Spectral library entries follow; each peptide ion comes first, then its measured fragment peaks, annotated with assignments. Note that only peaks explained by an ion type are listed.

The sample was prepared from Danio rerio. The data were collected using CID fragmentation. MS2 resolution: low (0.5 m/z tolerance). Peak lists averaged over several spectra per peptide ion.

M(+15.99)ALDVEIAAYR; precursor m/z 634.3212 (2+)
219.00		218 [b2]
332.20		223 [b3]
338.20		305 [y2]
409.20		448 [y3]
447.20		280 [b4]
480.40		559 [y4]
546.40		426 [b5]
547.40		108 [b5 iso1]
593.40		547 [y5]
675.40		158 [b6]
722.40		999 [y6]
788.40		200 [b7]
821.40		475 [y7]
859.40		229 [b8]
936.60		764 [y8]
1093.60		88 [b10]
P(correct): 99%

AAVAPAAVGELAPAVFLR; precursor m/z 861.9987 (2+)
435.40		148 [y3]
552.40		70 [b7]
651.40		110 [b8]
652.40		48 [b8 iso1]
702.40		999 [y6]
703.40		430 [y6 iso1]
706.40		139 [y14^2]
708.40		70 [b9]
773.60		428 [y7]
774.60		199 [y7 iso1]
837.40		102 [b10]
838.40		68 [b10 iso1]
853.00		76 [parent-H2O^2]
886.60		103 [y8]
922.60		62 [a11]
950.60		342 [b11]
951.60		171 [b11 iso1]
1003.60		49 [b12-H2O]
1015.60		75 [y9]
1016.60		52 [y9 iso1]
1021.60		669 [b12]
1022.60		333 [b12 iso1]
1072.60		195 [y10]
1073.60		135 [y10 iso1]
1288.80		148 [b15]
1289.80		91 [b15 iso1]
1410.80		65 [y14]
1411.80		62 [y14 iso1]
1435.80		41 [b16]
P(correct): 99%

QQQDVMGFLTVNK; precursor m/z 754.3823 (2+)
260.80		46 [y2]
360.00		31 [y3]
461.00		141 [y4]
483.00		156 [b4-NH3]
484.00		48 [b4-NH3 iso1]
574.20		130 [y5]
582.00		228 [b5-NH3]
583.00		61 [b5-NH3 iso1]
599.20		31 [b5]
713.20		97 [b6-NH3]
721.20		46 [y6]
722.20		25 [y6 iso1]
745.20		999 [parent-H2O^2]
760.20		32 [y7-H2O]
770.20		61 [b7-NH3]
778.20		230 [y7]
779.20		85 [y7 iso1]
892.20		26 [y8-NH3]
909.40		214 [y8]
910.40		92 [y8 iso1]
917.20		85 [b8-NH3]
918.20		45 [b8-NH3 iso1]
1008.40		49 [y9]
1009.40		33 [y9 iso1]
1030.40		48 [b9-NH3]
1123.40		26 [y10]
1131.40		30 [b10-NH3]
1251.40		41 [y11]
P(correct): 99%

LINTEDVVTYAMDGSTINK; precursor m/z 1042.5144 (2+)
475.40		228 [y4]
562.40		126 [y5]
619.40		459 [y6]
620.40		157 [y6 iso1]
734.40		449 [y7]
735.40		202 [y7 iso1]
767.40		220 [b7-H2O]
865.40		570 [y8]
866.40		371 [y8 iso1]
867.40		460 [b8-NH3]
868.40		233 [b8-NH3 iso1]
884.60		178 [b8]
919.40		124 [y9-NH3]
936.40		952 [y9]
937.40		470 [y9 iso1]
967.60		146 [b9-H2O]
968.60		174 [b9-NH3]
985.60		138 [b9]
1034.00		334 [parent-H2O^2]
1099.60		500 [y10]
1100.60		254 [y10 iso1]
1130.60		408 [b10-H2O]
1148.60		296 [b10]
1182.60		153 [y11-H2O]
1200.60		999 [y11]
1201.60		624 [y11 iso1]
1299.60		493 [y12]
1300.60		309 [y12 iso1]
1350.60		141 [b12]
1465.80		145 [b13]
1466.80		142 [b13 iso1]
1513.80		187 [y14]
1514.80		178 [y14 iso1]
1609.80		146 [b15]
P(correct): 99%

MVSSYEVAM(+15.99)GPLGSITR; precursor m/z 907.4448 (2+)
389.40		131 [y3]
476.40		223 [y4]
533.40		481 [y5]
534.40		130 [y5 iso1]
679.40		131 [b6-H2O]
697.40		159 [b6]
743.60		368 [y7]
744.60		130 [y7 iso1]
768.40		116 [a7]
778.40		131 [b7-H2O]
796.40		195 [b7]
800.60		999 [y8]
801.60		375 [y8 iso1]
867.40		198 [b8]
868.60		108 [b8 iso1]
898.40		356 [parent-H2O^2]
947.60		483 [y9]
948.60		202 [y9 iso1]
996.40		132 [b9-H2O]
1014.40		204 [b9]
1015.60		154 [b9 iso1]
1018.60		448 [y10]
1019.60		262 [y10 iso1]
1117.60		202 [y11]
1118.60		154 [y11 iso1]
1246.80		123 [y12]
1281.60		154 [b12]
1282.60		156 [b12 iso1]
1520.80		116 [b15-H2O]
1538.80		110 [b15]
P(correct): 99%